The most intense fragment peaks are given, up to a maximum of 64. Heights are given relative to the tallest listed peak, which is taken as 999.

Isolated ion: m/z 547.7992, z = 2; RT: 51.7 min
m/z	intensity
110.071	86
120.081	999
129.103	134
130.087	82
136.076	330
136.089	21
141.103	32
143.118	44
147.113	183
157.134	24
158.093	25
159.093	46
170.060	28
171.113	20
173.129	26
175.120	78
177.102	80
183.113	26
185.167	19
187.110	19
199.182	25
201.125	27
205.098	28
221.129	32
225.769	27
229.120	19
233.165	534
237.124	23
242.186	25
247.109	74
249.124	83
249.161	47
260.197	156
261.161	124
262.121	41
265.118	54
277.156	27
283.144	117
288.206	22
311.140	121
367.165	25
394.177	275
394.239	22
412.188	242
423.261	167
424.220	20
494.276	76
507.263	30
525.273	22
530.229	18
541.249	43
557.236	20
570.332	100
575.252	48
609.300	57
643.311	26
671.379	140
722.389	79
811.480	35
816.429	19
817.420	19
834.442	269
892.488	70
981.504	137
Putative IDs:
- IFYTFYLK (50%)
- LFYTFYLK (50%)
Assignments (best match):
120.081 imm(F)
129.103 y1-H2O
130.087 y1-NH3
136.076 imm(Y)
147.113 y1
221.129 int TF-CO
233.165 a2
237.124 int YT-CO
242.186 y2-H2O
247.109 int YT-H2O
249.124 int TF
260.197 y2
261.161 b2
265.118 int YT
277.156 y4-NH3^2
283.144 int FY-CO
311.140 int FY
394.177 int FYT-H2O
412.188 int FYT
423.261 y3
424.220 b3
507.263 b4-H2O
525.273 b4
570.332 y4
575.252 int YTFY
671.379 y5
816.429 y6-H2O
817.420 y6-NH3
834.442 y6
981.504 y7
Probably co-isolated: GFGILDVGYR (2+), giving y1 175.120, b2 205.098, b3 262.121, y4 494.276, y5 609.300, y6 722.389, y8 892.488

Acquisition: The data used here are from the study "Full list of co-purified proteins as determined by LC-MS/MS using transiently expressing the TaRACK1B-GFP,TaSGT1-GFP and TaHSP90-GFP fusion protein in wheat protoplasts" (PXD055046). The material is from Triticum aestivum. Recorded for this sample: material: protoplasts; genotype: transient expression of TaSGT1-GFP; treatment: bait TaSGT1-GFP; time: 16 h after transfection; extract: immunoprecipitation eluate. The proteins underwent trypsin digestion. Fragmentation by HCD.